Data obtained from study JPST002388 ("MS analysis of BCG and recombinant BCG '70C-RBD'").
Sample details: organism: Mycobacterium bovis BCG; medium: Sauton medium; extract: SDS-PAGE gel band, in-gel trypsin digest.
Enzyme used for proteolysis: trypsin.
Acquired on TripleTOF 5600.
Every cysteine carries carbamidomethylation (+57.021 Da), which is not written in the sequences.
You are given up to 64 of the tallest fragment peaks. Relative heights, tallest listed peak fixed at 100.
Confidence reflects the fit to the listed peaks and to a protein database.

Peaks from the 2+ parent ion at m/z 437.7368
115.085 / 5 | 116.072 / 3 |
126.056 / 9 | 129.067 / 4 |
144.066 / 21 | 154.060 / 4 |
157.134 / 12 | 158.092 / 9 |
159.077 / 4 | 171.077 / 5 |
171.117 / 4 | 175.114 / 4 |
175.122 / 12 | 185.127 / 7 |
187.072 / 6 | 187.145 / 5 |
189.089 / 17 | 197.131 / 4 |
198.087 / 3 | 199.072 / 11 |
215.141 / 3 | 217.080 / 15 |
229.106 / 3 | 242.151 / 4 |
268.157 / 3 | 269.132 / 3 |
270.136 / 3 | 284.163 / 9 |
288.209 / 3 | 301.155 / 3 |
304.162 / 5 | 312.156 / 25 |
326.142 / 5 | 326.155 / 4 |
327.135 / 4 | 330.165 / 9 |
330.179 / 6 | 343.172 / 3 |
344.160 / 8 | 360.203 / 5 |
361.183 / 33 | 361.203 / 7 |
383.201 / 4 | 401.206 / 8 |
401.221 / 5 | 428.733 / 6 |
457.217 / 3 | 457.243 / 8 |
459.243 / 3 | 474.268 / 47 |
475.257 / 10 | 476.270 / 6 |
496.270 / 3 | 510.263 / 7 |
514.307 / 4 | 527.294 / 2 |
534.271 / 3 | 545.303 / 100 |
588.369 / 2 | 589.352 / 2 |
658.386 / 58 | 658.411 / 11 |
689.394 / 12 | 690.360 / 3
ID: DTLALGER
Reliability: very likely
Theoretical neutral mass: 873.4556 Da | Error: +3.9 ppm | Intensity explained: 69% | Cleavages seen: 6 of 7 | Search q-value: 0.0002
Peaks accounted for:
y1	175.122
y2	304.162
y3	361.183
y4	474.268
y5	545.303
y6	658.386
b2	217.080
b3	330.165
b4	401.206
y1-NH3	158.092
y3-H2O	343.172
y3-NH3	344.160
y4-NH3	457.243
y5-H2O	527.294
b2-H2O	199.072
b3-H2O	312.156
b4-H2O	383.201
b5-H2O	496.270
a2	189.089
parent-H2O²⁺	428.733
int LA-CO	157.134
int GE-CO	159.077
int LA	185.127
int GE	187.072
int TL-CO	187.145
int TL-H2O	197.131
int TL	215.141
int ALG	242.151